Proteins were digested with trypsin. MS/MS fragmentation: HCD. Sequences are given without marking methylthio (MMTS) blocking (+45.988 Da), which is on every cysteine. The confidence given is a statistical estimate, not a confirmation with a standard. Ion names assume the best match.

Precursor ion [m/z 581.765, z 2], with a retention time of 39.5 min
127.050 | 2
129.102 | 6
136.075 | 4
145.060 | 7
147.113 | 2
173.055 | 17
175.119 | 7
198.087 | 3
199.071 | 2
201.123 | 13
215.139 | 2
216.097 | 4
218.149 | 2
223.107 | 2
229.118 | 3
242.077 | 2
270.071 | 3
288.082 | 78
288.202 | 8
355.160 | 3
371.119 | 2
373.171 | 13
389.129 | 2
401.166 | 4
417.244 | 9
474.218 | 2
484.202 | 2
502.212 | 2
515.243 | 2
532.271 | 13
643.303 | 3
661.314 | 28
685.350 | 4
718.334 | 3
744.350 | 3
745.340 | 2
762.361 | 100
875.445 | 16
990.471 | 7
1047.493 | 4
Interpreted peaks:
- y1, 175.119
- y2, 288.202
- y3, 417.244
- y4, 532.271
- y5, 661.314
- y6, 762.361
- y7, 875.445
- y8, 990.471
- y9, 1047.493
- b2, 173.055
- b3, 288.082
- b4, 401.166
- b5, 502.212
- y4-NH3, 515.243
- y5-H2O, 643.303
- y6-H2O, 744.350
- y6-NH3, 745.340
- y6-NH3²⁺, 373.171
- b3-H2O, 270.071
- b5-H2O, 484.202
- a2, 145.060
- a5, 474.218
- internal DI-CO, 201.123
- internal IT, 215.139
- internal DI, 229.118
Top candidate: N(+0.98)GDITEDELR, probability 99%
Modifications: deamidation on N1; Chemical formula: C46H75N13O22; Calculated mass: 1161.5150 Da; Explained intensity: 89%; Bond coverage: 9 of 9; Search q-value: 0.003; Observed mass: 1161.515 Da; Residues whose order the peaks leave open: none